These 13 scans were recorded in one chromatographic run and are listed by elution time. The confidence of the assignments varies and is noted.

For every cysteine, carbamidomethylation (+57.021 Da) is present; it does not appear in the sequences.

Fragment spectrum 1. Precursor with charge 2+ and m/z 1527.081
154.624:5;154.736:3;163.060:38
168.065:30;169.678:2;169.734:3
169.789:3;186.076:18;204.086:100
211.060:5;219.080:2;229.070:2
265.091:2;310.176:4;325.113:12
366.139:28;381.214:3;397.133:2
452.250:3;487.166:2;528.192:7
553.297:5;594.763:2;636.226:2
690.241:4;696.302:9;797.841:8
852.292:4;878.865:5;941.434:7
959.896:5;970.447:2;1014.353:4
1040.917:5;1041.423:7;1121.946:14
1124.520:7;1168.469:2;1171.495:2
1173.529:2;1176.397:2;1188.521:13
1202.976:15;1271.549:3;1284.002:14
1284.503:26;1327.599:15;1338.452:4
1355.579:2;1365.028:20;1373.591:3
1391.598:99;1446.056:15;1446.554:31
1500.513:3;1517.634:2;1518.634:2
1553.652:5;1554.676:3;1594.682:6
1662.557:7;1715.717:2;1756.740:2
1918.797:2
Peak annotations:
| m/z | ion |
|---|---|
| 204.086 | HexNAc |
| 1391.598 | Y1+ |
| 168.065 | HexNAc-2H2O |
| 366.139 | HexHexNAc |
| 186.076 | HexNAc-H2O |
| 1188.521 | Y0+ |
| 696.302 | Y1++ |
| 797.841 | Y2++ |
| 1041.423 | Y5++ iso1 |
| 528.192 | Hex2HexNAc |
| 1594.682 | Y2+ |
| 959.896 | Y4++ |
| 878.865 | Y3++ |
| 553.297 | y5+ |
| 1040.917 | Y5++ |
| 310.176 | y2+ |
| 452.250 | y4+ |
| 381.214 | y3+ |
| 1756.740 | Y3+ |
| 219.080 | b2+ |
| 1918.797 | Y4+ |
| 594.763 | Y0++ |
| 636.226 | b6+ |
| 970.447 | y9+ |
Likeliest peptide: AM(ox)SSN(HexNAc2Hex9)ETAAYK
Estimated probability: 90%
Other possibilities: none
Molecular formula: C118H193N15O75S
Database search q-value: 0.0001

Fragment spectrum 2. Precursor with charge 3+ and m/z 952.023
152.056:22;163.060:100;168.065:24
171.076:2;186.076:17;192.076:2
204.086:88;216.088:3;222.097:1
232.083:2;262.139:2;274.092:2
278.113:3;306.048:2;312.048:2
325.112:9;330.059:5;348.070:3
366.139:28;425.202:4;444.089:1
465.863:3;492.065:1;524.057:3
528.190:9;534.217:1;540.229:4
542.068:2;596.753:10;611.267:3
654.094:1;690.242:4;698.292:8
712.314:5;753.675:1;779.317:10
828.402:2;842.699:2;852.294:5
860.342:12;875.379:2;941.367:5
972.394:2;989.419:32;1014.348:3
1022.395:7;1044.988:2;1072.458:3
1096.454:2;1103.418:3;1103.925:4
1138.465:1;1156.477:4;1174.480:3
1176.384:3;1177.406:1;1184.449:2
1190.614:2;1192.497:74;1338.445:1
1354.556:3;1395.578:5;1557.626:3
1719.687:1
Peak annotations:
| m/z | ion |
|---|---|
| 204.086 | HexNAc |
| 1192.497 | Y1+ |
| 989.419 | Y0+ |
| 366.139 | HexHexNAc |
| 168.065 | HexNAc-2H2O |
| 186.076 | HexNAc-H2O |
| 860.342 | Y4++ |
| 779.317 | Y3++ |
| 596.753 | Y1++ |
| 528.190 | Hex2HexNAc |
| 698.292 | Y2++ |
| 941.367 | Y5++ |
| 712.314 | y6+ |
| 1395.578 | Y2+ |
| 540.229 | y4+ |
| 425.202 | y3+ |
| 1557.626 | Y3+ |
| 278.113 | b2+ |
| 611.267 | y5+ |
| 465.863 | Y2+++ |
| 875.379 | y7+ |
| 262.139 | y2+ |
| 1719.687 | Y4+ |
Likeliest peptide: N(HexNAc2Hex9)YTADYDK
Estimated probability: 90%
Other possibilities: none
Molecular formula: C113H176N12O72
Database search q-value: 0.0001

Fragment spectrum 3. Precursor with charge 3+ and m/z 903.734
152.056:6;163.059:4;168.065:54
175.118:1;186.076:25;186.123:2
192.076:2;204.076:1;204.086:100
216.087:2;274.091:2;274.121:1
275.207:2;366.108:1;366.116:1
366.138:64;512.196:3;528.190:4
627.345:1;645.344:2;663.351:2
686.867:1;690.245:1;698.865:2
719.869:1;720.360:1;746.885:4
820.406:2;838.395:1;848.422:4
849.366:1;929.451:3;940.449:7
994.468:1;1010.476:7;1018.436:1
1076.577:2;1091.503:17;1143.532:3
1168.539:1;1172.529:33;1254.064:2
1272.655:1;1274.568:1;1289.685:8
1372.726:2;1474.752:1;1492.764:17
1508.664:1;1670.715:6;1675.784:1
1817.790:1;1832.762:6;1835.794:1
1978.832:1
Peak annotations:
| m/z | ion |
|---|---|
| 204.086 | HexNAc |
| 366.138 | HexHexNAc |
| 168.065 | HexNAc-2H2O |
| 186.076 | HexNAc-H2O |
| 1492.764 | Y1+ |
| 1091.503 | Y5++ |
| 1289.685 | Y0+ |
| 1010.476 | Y4++ |
| 746.885 | Y1++ |
| 848.422 | Y2++ |
| 528.190 | Hex2HexNAc |
| 929.451 | Y3++ |
| 645.344 | y5-H2O+ |
| 186.123 | a2+ |
| 663.351 | y5+ |
| 275.207 | y2+ |
| 1076.577 | y9+ |
| 627.345 | b6+ |
| 274.121 | internal-IC |
Likeliest peptide: NVTAQICIDKK with an N-glycan of about 1420 Da, composition not settled
Estimated probability: 90%
Other possibilities: none

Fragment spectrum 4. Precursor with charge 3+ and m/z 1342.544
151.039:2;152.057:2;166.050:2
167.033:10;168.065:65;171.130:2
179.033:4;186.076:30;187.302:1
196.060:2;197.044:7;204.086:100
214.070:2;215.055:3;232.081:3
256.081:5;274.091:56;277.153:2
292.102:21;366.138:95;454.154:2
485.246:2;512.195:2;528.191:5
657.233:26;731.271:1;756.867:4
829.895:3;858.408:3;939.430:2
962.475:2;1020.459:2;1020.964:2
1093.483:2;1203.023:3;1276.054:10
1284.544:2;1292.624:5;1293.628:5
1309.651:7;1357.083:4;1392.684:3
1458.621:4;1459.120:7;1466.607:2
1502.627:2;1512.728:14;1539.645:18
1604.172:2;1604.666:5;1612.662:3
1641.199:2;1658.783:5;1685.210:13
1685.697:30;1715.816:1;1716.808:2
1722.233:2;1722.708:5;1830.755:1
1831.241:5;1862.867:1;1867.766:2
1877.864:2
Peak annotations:
| m/z | ion |
|---|---|
| 204.086 | HexNAc |
| 366.138 | HexHexNAc |
| 168.065 | HexNAc-2H2O |
| 274.091 | NeuAc-H2O |
| 186.076 | HexNAc-H2O |
| 657.233 | HexHexNAcNeuAc |
| 292.102 | NeuAc |
| 1512.728 | Y1+ |
| 1309.651 | Y0+ |
| 528.191 | Hex2HexNAc |
| 1658.783 | Y1+Fuc+ |
| 756.867 | Y1++ |
| 829.895 | Y1+Fuc++ |
| 858.408 | Y2++ |
| 277.153 | b2+ |
| 1020.964 | Y4++ iso1 |
| 512.195 | HexHexNAcFuc |
| 1716.808 | Y2+ iso1 |
| 939.430 | Y3++ |
| 1877.864 | Y3+ |
| 485.246 | y4+ |
| 1020.459 | Y4++ |
| 962.475 | b8+ |
| 1715.816 | Y2+ |
Likeliest peptide: YLYLASN(HexNAc5Hex6Fuc1NeuAc2)HSNK
Estimated probability: 90%
Other possibilities: none
Molecular formula: C163H257N23O93
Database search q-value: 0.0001

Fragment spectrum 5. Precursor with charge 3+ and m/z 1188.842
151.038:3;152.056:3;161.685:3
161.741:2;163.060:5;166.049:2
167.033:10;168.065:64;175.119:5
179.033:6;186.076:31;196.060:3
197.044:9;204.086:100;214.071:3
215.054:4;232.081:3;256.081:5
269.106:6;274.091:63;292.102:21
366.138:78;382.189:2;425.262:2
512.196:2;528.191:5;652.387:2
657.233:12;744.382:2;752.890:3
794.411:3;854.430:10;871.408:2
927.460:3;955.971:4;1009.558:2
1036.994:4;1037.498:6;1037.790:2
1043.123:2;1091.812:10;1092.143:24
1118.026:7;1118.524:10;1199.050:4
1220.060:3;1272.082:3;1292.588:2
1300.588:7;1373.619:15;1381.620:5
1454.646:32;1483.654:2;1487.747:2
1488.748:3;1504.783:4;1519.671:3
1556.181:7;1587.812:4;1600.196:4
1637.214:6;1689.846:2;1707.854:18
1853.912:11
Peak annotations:
| m/z | ion |
|---|---|
| 204.086 | HexNAc |
| 366.138 | HexHexNAc |
| 168.065 | HexNAc-2H2O |
| 274.091 | NeuAc-H2O |
| 186.076 | HexNAc-H2O |
| 292.102 | NeuAc |
| 1707.854 | Y1+ |
| 657.233 | HexHexNAcNeuAc |
| 1853.912 | Y1+Fuc+ |
| 1118.524 | Y4++ iso1 |
| 854.430 | Y1++ |
| 1118.026 | Y4++ |
| 1037.498 | Y3++ iso1 |
| 269.106 | b2+ |
| 528.191 | Hex2HexNAc |
| 175.119 | y1+ |
| 1199.050 | Y5++ |
| 1504.783 | Y0+ |
| 955.971 | Y2++ |
| 1036.994 | Y3++ |
| 927.460 | Y1+Fuc++ |
| 752.890 | Y0++ |
| 382.189 | b3+ |
| 1009.558 | y9+ |
| 512.196 | HexHexNAcFuc |
| 425.262 | y3+ |
| 652.387 | y5+ |
Likeliest peptide: MHLN(HexNAc4Hex5Fuc1NeuAc1)GSNVQVLHR
Estimated probability: 90%
Other possibilities: none
Molecular formula: C142H234N28O75S
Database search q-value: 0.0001

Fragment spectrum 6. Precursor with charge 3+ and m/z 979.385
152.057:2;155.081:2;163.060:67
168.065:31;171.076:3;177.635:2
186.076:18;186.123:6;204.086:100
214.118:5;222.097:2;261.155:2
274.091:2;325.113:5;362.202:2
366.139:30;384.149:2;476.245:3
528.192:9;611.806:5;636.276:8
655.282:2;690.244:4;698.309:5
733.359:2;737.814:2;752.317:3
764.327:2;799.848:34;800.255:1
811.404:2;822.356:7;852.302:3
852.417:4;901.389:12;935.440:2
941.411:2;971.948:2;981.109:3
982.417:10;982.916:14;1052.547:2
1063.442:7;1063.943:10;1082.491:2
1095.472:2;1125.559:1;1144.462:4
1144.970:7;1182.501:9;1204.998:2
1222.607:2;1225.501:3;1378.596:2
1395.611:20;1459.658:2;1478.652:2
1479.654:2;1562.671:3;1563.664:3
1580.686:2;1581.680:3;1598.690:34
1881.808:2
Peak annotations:
| m/z | ion |
|---|---|
| 204.086 | HexNAc |
| 1598.690 | Y1+ |
| 799.848 | Y1++ |
| 168.065 | HexNAc-2H2O |
| 366.139 | HexHexNAc |
| 1395.611 | Y0+ |
| 186.076 | HexNAc-H2O |
| 982.916 | Y3++ iso1 |
| 901.389 | Y2++ |
| 1063.943 | Y4++ iso1 |
| 982.417 | Y3++ |
| 1182.501 | y9+ |
| 528.192 | Hex2HexNAc |
| 636.276 | y5+ |
| 1144.970 | Y5++ iso1 |
| 822.356 | y6+ |
| 1063.442 | Y4++ |
| 186.123 | a2+ |
| 214.118 | b2+ |
| 698.309 | Y0++ |
| 1144.462 | Y5++ |
| 476.245 | y4+ |
| 935.440 | y7+ |
| 1095.472 | y8+ |
| 362.202 | y3+ |
| 655.282 | Y3+++ |
| 261.155 | y2+ |
Likeliest peptide: N(HexNAc2Hex7)VSCLWCNTNK
Estimated probability: 90%
Other possibilities: none
Molecular formula: C115H186N20O64S2
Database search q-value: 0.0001

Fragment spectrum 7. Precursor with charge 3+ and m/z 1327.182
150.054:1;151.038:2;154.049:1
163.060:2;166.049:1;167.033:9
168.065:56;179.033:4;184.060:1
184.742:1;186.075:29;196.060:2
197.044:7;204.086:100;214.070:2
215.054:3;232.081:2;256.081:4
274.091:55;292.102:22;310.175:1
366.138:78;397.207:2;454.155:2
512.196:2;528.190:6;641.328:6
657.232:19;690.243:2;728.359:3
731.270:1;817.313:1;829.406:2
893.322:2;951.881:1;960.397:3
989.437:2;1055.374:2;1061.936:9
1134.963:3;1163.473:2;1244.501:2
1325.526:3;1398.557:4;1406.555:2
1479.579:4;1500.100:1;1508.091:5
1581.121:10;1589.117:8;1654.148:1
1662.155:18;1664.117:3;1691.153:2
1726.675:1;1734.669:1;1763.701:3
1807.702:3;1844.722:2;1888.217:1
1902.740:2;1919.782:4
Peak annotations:
| m/z | ion |
|---|---|
| 204.086 | HexNAc |
| 366.138 | HexHexNAc |
| 168.065 | HexNAc-2H2O |
| 274.091 | NeuAc-H2O |
| 186.075 | HexNAc-H2O |
| 292.102 | NeuAc |
| 657.232 | HexHexNAcNeuAc |
| 1061.936 | Y1++ |
| 641.328 | y5+ |
| 528.190 | Hex2HexNAc |
| 1919.782 | Y0+ |
| 1134.963 | Y1+Fuc++ |
| 1325.526 | Y4++ |
| 728.359 | y6+ |
| 960.397 | Y0++ |
| 512.196 | HexHexNAcFuc |
| 1406.555 | Y5++ |
| 397.207 | y3+ |
| 989.437 | y8+ |
| 1163.473 | Y2++ |
| 1244.501 | Y3++ |
| 829.406 | y7+ |
| 817.313 | b7+ |
| 310.175 | y2+ |
Likeliest peptide: NPCTSEQN(HexNAc4Hex5Fuc1NeuAc1)CTSPFSYK
Estimated probability: 90%
Other possibilities: none
Molecular formula: C158H247N27O87S2
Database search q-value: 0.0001

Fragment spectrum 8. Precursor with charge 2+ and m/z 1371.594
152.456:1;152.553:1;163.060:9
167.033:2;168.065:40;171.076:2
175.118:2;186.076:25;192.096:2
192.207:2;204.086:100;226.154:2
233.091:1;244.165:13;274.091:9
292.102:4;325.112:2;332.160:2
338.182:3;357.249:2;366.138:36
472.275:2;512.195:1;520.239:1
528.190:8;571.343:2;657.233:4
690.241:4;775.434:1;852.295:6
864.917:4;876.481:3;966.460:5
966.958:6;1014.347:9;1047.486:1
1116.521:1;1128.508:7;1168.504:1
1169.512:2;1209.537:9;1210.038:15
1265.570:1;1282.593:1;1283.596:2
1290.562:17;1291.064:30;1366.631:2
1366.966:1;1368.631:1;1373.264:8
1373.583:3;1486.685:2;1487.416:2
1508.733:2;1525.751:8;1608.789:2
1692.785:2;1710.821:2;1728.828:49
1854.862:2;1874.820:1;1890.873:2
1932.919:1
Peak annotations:
| m/z | ion |
|---|---|
| 204.086 | HexNAc |
| 1728.828 | Y1+ |
| 168.065 | HexNAc-2H2O |
| 366.138 | HexHexNAc |
| 186.076 | HexNAc-H2O |
| 1210.038 | Y5++ iso1 |
| 244.165 | y2+ |
| 1209.537 | Y5++ |
| 528.190 | Hex2HexNAc |
| 1525.751 | Y0+ |
| 1128.508 | Y4++ |
| 966.958 | Y2++ iso1 |
| 966.460 | Y2++ |
| 864.917 | Y1++ |
| 876.481 | y8+ |
| 332.160 | b3-H2O+ |
| 357.249 | y3+ |
| 1169.512 | b11+ |
| 472.275 | y4+ |
| 571.343 | y5+ |
| 226.154 | y2-H2O+ |
| 1283.596 | b12+ iso1 |
| 775.434 | y7+ |
| 233.091 | b2-H2O+ |
| 1282.593 | b12+ |
| 1047.486 | Y3++ |
| 1265.570 | b12-NH3+ |
Likeliest peptide: YSVANDTGFVDIPK, glycosylated (about 1216 Da of glycan, composition uncertain)
Estimated probability: 90%
Other possibilities: none

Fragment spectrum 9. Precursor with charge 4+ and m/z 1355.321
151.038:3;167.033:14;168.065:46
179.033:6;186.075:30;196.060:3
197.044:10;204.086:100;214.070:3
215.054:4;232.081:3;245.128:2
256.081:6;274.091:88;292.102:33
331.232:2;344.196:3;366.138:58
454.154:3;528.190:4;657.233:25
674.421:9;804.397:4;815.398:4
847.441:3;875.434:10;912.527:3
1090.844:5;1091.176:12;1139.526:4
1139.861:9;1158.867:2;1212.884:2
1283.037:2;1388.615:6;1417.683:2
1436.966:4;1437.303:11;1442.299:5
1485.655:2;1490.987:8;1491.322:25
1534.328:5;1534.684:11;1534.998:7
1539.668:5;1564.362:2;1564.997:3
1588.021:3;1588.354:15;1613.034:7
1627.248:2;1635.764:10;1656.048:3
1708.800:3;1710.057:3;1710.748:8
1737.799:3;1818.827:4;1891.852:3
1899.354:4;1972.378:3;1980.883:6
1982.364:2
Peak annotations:
| m/z | ion |
|---|---|
| 204.086 | HexNAc |
| 274.091 | NeuAc-H2O |
| 366.138 | HexHexNAc |
| 168.065 | HexNAc-2H2O |
| 292.102 | NeuAc |
| 186.075 | HexNAc-H2O |
| 657.233 | HexHexNAcNeuAc |
| 1091.176 | Y1+++ iso1 |
| 1635.764 | Y1++ |
| 875.434 | b8+ |
| 674.421 | y6+ |
| 1139.861 | Y1+Fuc+++ iso1 |
| 1090.844 | Y1+++ |
| 528.190 | Hex2HexNAc |
| 1899.354 | Y4++ |
| 1139.526 | Y1+Fuc+++ |
| 804.397 | b7+ |
| 912.527 | y8+ |
| 344.196 | internal-PFV |
| 1708.800 | Y1+Fuc++ |
| 847.441 | a8+ |
| 245.128 | internal-PF |
| 1417.683 | y13+ |
| 331.232 | y3+ |
Likeliest peptide: RGQFESVAPSQN(HexNAc4Hex5Fuc1NeuAc2)FSDSSESDTHPFVIAK
Estimated probability: 90%
Other possibilities: none
Molecular formula: C223H345N43O112
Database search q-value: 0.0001

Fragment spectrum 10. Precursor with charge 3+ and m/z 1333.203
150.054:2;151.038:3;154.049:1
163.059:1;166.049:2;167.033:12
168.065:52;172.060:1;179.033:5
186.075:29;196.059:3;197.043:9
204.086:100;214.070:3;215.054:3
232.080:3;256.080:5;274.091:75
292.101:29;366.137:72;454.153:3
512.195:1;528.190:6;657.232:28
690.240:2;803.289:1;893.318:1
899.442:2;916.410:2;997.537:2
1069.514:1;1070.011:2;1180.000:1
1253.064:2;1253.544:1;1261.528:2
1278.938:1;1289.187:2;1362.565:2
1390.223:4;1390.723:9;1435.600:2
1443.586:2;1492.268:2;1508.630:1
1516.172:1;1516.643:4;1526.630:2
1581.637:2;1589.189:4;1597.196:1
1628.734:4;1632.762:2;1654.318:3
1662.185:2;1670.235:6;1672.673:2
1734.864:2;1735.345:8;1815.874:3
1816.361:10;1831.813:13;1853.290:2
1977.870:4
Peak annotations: none made
Likeliest peptide: no peptide assigned

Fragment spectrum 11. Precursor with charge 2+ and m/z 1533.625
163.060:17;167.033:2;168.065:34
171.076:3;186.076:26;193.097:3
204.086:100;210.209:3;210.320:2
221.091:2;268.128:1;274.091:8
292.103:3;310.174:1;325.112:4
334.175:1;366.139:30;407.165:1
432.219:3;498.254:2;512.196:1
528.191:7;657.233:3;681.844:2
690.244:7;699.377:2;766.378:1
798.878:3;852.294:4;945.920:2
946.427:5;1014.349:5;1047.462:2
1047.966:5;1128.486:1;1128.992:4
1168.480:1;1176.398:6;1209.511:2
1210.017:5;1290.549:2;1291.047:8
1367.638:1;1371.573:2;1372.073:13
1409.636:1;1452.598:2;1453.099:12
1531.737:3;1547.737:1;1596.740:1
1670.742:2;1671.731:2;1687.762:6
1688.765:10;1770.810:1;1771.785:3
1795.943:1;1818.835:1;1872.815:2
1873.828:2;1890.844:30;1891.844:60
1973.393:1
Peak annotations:
| m/z | ion |
|---|---|
| 204.086 | HexNAc |
| 1891.844 | Y1+ iso1 |
| 168.065 | HexNAc-2H2O |
| 366.139 | HexHexNAc |
| 1890.844 | Y1+ |
| 186.076 | HexNAc-H2O |
| 1688.765 | Y0+ iso1 |
| 528.191 | Hex2HexNAc |
| 1687.762 | Y0+ |
| 1210.017 | Y4++ iso1 |
| 193.097 | a2+ |
| 498.254 | y4+ |
| 221.091 | b2+ |
| 1290.549 | Y5++ |
| 945.920 | Y1++ |
| 1209.511 | Y4++ |
| 1047.462 | Y2++ |
| 334.175 | b3+ |
| 310.174 | y2+ |
| 1128.486 | Y3++ |
Likeliest peptide: GYLTSFEMFNSTYK, glycosylated (about 1378 Da of glycan, composition uncertain)
Estimated probability: 90%
Other possibilities: none

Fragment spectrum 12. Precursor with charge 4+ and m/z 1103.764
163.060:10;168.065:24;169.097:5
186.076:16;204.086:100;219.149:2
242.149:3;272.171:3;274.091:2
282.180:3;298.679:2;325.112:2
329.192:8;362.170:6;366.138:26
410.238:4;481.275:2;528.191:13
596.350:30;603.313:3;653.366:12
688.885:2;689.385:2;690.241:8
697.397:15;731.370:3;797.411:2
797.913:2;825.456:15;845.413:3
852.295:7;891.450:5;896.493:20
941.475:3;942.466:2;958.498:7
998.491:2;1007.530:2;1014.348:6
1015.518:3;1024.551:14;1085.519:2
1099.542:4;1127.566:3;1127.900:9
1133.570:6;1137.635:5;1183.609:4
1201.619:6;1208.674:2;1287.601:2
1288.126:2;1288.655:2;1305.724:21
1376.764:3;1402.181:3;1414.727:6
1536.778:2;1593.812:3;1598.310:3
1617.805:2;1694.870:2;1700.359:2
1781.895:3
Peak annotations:
| m/z | ion |
|---|---|
| 204.086 | HexNAc |
| 596.350 | y6+ |
| 366.138 | HexHexNAc |
| 168.065 | HexNAc-2H2O |
| 1305.724 | y13+ |
| 896.493 | y9+ |
| 186.076 | HexNAc-H2O |
| 825.456 | y8+ |
| 697.397 | y7+ |
| 1024.551 | y10+ |
| 528.191 | Hex2HexNAc |
| 653.366 | y13++ |
| 329.192 | y3+ |
| 958.498 | b8+ |
| 1133.570 | Y1+++ |
| 1201.619 | b11+ |
| 362.170 | b3+ |
| 1414.727 | b13+ |
| 891.450 | y18++ |
| 1137.635 | y11+ |
| 169.097 | internal-AP |
| 410.238 | internal-PALQ |
| 1183.609 | b11-H2O+ |
| 845.413 | b7+ |
| 941.475 | b8-NH3+ |
| 731.370 | b6+ |
| 1376.764 | y14+ |
| 1593.812 | y16+ |
| 272.171 | y2+ |
| 1781.895 | y18+ |
| 603.313 | b5+ |
| 282.180 | internal-PAL |
| 1015.518 | b9+ |
| 1598.310 | Y0++ |
| 242.149 | internal-LQ |
| 298.679 | y6++ |
| 1007.530 | y10-NH3+ |
| 1208.674 | y12+ |
| 689.385 | y14++ iso1 |
| 481.275 | internal-PALQA |
| 1085.519 | b10-NH3+ |
| 688.885 | y14++ |
| 219.149 | a2+ |
| 998.491 | b9-NH3+ |
| 797.913 | y16++ iso1 |
| 1288.655 | y26-NH3++ |
| 797.411 | y16++ |
| 1694.870 | y17+ |
Likeliest peptide: VFDLQQNLGSVN(HexNAc2Hex5)VSTGCAPALQAQTPGLGPR
Estimated probability: 90%
Other possibilities: none
Molecular formula: C183H299N43O80S
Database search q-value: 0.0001

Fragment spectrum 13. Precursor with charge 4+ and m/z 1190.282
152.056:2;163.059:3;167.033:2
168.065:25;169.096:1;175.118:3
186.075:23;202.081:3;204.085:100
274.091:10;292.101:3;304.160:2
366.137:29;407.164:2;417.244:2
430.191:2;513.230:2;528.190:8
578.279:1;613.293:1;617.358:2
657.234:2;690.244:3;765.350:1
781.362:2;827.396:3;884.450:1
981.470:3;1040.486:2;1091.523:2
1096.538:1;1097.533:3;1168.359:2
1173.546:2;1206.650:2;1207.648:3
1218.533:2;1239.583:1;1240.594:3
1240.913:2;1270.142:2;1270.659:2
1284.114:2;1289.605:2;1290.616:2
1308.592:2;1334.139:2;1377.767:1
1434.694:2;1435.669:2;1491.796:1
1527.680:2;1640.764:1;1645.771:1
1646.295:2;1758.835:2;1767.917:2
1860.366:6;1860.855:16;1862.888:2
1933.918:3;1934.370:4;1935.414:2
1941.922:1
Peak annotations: none made
Likeliest peptide: not identified

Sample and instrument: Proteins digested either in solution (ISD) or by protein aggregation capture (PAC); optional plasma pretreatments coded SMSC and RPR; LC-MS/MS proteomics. The digestion used trypsin. The peptide ions were fragmented by HCD.